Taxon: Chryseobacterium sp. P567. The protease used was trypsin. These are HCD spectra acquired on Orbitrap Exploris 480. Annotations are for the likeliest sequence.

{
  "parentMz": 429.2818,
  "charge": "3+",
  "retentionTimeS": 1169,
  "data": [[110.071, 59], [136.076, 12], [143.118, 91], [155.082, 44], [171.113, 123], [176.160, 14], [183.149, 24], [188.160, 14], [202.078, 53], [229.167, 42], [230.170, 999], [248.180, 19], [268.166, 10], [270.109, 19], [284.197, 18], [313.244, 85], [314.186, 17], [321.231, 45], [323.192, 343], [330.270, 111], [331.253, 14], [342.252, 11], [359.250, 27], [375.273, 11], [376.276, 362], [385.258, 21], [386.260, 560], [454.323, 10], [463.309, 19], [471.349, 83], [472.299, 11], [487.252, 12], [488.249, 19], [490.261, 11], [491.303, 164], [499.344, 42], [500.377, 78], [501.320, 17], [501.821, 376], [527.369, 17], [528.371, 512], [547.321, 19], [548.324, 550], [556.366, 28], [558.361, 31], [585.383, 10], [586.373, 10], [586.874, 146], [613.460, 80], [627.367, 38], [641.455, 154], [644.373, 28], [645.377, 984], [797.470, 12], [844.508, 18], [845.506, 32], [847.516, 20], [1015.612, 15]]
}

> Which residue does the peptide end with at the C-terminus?
Lysine (K)

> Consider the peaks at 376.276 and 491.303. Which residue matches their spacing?
The spacing of 115.027 matches aspartate (D), whose residue mass is 115.027.

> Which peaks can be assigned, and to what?
- 376.276: y1
- 491.303: y2
- 548.324: y3
- 645.377: y4
- 323.192: y4++
- 501.821: y5++
- 558.361: y6++
- 586.874: y7++
- 171.113: b2
- 284.197: b3
- 641.455: b4
- 321.231: b4++
- 359.250: y1-NH3
- 627.367: y4-H2O
- 314.186: y4-H2O++
- 143.118: a2
- 613.460: a4
- 155.082: internal PG
- 270.109: internal PGD
- 471.349: internal IK(+229.16)
- 528.371: internal GIK(+229.16)
- 230.170: cleaved tag

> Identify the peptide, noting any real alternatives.
LGIK(+229.16)PGDK(+229.16)
Conf.: probable
Other contenders: -

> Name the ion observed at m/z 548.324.
m/z: 548.324 | Ion: y3 | Description: the last 3 residues (GDK), charge 1+

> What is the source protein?
Long-chain fatty acid--CoA ligase (EG352_21955, A0AAD0Z092, Chryseobacterium indologenes), residues 53 to 60 (not unique: other genes encoding it, 5).

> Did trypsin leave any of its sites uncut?
There are none.